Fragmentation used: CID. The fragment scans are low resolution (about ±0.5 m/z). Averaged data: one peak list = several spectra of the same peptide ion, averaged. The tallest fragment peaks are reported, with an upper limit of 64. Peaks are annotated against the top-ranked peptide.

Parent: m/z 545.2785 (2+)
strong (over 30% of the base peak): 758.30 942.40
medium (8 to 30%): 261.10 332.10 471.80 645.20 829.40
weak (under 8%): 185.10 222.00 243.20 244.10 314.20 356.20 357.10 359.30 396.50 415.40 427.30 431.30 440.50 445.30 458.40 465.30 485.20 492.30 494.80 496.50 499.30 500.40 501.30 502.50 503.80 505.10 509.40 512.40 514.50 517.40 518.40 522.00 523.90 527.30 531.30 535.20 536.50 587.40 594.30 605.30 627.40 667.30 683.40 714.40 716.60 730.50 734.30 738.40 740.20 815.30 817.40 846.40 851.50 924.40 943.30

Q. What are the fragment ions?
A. b6 (758.30), b8 (942.40), y3 (332.10), b7 (829.40), b5 (645.20), y2 (261.10), y5 (605.30), y4 (445.30), b4 (485.20), y6 (734.30), b8 iso1 (943.30)

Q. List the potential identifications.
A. IEIEC(+57.02)IALE, probability 0.99